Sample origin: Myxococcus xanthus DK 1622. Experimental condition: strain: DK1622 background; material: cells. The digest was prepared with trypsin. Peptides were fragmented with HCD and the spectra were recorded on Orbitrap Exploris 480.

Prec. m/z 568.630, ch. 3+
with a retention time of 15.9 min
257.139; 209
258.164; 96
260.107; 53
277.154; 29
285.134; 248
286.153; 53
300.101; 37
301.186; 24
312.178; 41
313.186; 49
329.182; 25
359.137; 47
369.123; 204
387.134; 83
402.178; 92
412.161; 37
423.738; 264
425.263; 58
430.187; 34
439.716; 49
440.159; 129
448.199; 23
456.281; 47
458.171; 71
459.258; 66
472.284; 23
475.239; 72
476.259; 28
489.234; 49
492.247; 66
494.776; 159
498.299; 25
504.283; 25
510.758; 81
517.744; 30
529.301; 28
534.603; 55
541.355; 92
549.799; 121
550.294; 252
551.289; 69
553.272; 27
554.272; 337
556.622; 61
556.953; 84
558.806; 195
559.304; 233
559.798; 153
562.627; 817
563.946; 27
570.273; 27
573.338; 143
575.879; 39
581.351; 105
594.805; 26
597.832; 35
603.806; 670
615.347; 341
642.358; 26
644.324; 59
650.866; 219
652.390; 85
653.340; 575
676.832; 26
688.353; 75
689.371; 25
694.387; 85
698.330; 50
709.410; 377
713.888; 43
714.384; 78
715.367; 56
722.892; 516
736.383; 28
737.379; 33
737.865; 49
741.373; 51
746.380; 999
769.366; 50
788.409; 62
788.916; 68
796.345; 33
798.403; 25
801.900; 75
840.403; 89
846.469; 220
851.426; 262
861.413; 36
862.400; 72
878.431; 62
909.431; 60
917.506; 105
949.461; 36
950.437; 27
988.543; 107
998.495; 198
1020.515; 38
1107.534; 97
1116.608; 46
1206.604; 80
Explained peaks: y2 +HR = 312.178 | y3 +I = 425.263 | y5 +GV = 581.351 | y6 +A = 652.390 | y7 +G = 709.410 | y8 +H = 846.469 | y8(2+) = 423.738 | y9 +A = 917.506 | y9(2+) = 459.258 | y10 +A = 988.543 | y10(2+) = 494.776 | y11 +Q = 1116.608 | y11(2+) = 558.806 | y12(2+) +L = 615.347 | y13(2+) +A = 650.866 | y14(2+) +S = 694.387 | y15(2+) +G = 722.892 | y16(2+) +M = 788.409 | b2 +QM = 260.107 | y11-NH3(2+) = 550.294 | y13-NH3(2+) = 642.358 | y15-H2O(2+) = 713.888 | y15-NH3(2+) = 714.384 | b3-NH3 = 300.101 | b4-NH3 = 387.134 | b5-NH3 = 458.171 | b6-H2O = 570.273 | b7-H2O = 698.330 | b8-H2O = 769.366 | b9-H2O = 840.403 | b10-H2O(2+) = 489.234 | b11-H2O(2+) = 517.744 | precursor-H2O(3+) = 562.627 | internal-ALQ = 313.186 | internal-GSAL = 329.182 | y11(2+) 13C = 559.304 | y16(2+) 13C = 788.916
ID: QMGSALQAAHGAGVIHR
Estimated probability: 99%
Chemical formula: C71H118N26O21S
Monoisotopic mass: 1702.8686 Da
Bond coverage: 14 of 16
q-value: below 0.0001
Source protein: Serine/threonine protein kinase (MXAN_6183, Q1CZ59)
Neutral mass: 1702.868 Da
Order taken from the database: G13-V14, H16-R17
Likely co-fragmented peptide: HFYDTPTVR [z=2] - b2 = 285.134 | b3 = 448.199 | y5 = 573.338 | y7 = 851.426 | y8 = 998.495